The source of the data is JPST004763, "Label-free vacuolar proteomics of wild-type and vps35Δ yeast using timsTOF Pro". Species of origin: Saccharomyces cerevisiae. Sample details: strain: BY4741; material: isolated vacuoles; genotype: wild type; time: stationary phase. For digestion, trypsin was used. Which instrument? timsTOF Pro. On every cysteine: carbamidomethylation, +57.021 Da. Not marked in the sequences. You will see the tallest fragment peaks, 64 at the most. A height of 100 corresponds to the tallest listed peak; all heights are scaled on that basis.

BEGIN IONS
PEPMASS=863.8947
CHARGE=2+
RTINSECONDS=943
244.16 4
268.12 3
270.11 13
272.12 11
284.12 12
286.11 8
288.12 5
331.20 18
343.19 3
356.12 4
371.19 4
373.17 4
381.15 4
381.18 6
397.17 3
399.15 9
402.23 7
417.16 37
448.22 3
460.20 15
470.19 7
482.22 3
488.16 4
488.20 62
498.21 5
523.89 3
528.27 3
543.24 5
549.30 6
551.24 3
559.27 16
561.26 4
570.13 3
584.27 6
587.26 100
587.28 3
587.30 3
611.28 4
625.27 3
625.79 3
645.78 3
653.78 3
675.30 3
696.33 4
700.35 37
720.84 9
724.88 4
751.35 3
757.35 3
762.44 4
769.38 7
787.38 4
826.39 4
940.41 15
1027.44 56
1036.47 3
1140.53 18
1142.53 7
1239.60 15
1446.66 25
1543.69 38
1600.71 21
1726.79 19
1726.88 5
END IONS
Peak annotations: {"244.16": "y2+", "270.11": "b3-H2O+", "272.12": "internal AEA", "288.12": "b3+", "331.20": "y3+", "371.19": "internal AEAV", "373.17": "internal TAEA", "399.15": "b4-H2O+", "402.23": "y4+", "417.16": "b4+", "460.20": "a5+", "470.19": "b5-H2O+", "488.20": "b5+", "549.30": "y5+", "559.27": "a6+", "587.26": "b6+", "696.33": "y6+", "700.35": "b7+", "769.38": "b8-H2O+", "787.38": "b8+", "940.41": "y8+", "1027.44": "y9+", "1140.53": "y10+", "1239.60": "y11+", "1726.79": "prec+"}
Candidate peptides:
1. DTAEAVISDEM(+15.99)FASPK (0.99)
Modified residues: oxidation on M11
Chemical formula: C73H115N17O29S
Monoisotopic mass: 1725.7767 Da
Cleavages seen: 11 of 15
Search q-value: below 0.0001
Order not fixed by the main ion series: D1-A3, D9-E10, P15-K16